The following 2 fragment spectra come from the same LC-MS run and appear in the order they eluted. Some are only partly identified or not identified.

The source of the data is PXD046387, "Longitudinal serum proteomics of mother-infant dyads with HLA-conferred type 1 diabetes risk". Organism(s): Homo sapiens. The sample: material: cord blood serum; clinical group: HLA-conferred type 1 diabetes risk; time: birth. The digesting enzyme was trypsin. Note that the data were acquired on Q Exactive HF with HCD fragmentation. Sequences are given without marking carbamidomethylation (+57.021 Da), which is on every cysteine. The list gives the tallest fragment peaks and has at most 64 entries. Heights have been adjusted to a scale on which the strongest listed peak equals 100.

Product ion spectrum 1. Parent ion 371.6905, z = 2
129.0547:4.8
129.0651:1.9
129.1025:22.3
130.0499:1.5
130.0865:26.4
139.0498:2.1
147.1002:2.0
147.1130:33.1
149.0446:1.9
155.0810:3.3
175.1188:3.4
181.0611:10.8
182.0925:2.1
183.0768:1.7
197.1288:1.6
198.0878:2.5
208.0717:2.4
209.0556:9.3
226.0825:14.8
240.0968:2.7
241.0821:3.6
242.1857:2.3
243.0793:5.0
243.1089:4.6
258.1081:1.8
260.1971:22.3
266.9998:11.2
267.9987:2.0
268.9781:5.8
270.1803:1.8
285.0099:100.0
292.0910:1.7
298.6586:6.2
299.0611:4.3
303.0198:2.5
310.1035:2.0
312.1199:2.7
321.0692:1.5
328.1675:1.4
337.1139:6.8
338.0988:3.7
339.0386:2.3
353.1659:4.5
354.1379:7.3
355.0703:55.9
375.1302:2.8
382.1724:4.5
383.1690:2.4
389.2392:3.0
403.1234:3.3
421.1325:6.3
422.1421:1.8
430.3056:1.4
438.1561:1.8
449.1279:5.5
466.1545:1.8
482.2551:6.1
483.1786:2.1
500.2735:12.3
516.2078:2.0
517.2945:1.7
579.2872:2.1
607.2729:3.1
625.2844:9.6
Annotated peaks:
y1-H2O: 129.1025
y1-NH3: 130.0865
y1: 147.1130
b3: 240.0968
y2-H2O: 242.1857
int GAN: 243.1089
y2: 260.1971
b4-NH3: 337.1139
b4: 354.1379
y3: 389.2392
b5-NH3: 466.1545
b5: 483.1786
Likeliest peptide: [Gln->pyro-Glu]-QGANEIK - low
Measured neutral mass: 741.366 Da

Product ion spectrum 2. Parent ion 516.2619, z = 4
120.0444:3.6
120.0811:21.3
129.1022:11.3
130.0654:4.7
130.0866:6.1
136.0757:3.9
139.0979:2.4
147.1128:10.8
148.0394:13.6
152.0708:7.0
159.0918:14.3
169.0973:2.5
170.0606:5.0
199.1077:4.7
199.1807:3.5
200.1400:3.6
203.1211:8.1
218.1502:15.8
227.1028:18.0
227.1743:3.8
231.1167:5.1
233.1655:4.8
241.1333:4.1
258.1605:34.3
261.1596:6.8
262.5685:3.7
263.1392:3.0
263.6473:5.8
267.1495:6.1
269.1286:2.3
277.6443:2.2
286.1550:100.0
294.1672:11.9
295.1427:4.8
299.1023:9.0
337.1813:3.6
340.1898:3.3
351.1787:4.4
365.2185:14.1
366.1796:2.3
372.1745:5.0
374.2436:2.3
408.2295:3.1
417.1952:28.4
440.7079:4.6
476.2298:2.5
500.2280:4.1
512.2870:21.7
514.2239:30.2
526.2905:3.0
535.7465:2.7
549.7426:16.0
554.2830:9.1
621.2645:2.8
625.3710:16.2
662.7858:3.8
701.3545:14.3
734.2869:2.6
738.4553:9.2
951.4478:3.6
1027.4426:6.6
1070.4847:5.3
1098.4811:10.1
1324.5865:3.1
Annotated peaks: none
Likeliest peptide: none found
Measured neutral mass: 2061.018 Da